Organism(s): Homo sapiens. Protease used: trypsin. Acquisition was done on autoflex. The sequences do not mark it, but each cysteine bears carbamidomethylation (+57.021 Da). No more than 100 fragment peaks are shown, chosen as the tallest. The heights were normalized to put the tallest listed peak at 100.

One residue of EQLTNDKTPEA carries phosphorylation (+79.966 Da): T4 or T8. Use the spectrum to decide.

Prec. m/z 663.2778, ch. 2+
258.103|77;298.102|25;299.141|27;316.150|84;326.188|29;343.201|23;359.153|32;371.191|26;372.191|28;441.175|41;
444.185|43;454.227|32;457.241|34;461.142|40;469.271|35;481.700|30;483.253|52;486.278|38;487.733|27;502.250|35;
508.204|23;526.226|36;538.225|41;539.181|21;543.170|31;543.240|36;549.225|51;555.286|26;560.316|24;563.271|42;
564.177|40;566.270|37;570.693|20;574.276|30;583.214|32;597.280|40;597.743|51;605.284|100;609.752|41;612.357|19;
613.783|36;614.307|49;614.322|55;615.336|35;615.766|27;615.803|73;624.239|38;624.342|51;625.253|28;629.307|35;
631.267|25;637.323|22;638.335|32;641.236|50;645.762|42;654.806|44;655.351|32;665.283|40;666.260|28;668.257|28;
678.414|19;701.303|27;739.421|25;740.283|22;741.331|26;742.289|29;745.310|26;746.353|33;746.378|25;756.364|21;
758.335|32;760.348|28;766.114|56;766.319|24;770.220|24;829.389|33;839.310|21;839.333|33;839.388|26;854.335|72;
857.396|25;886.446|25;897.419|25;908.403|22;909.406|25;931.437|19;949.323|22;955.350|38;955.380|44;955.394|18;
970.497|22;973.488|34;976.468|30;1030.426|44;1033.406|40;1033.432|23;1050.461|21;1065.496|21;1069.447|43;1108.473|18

The site that agrees with y5 at 625.253, b7 at 829.389 and y7 at 854.335 is T8 and not T4. Site: T8. Peptide: EQLTNDKT(+79.97)PEA.

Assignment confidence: very strong
Explained peaks: 258.103 is b2, 316.150 is y3, 343.201 is a3, 371.191 is b3, 454.227 is b4-H2O, 526.226 is y9-NH3^2, 609.752 is b10-H2O^2, 614.307 is precursor-H3PO4^2, 625.253 is y5, 701.303 is b6, 740.283 is y6, 756.364 is y7-H3PO4, 829.389 is b7, 854.335 is y7, 857.396 is y8-H3PO4, 955.380 is y8, 970.497 is y9-H3PO4, 1050.461 is y9-H2O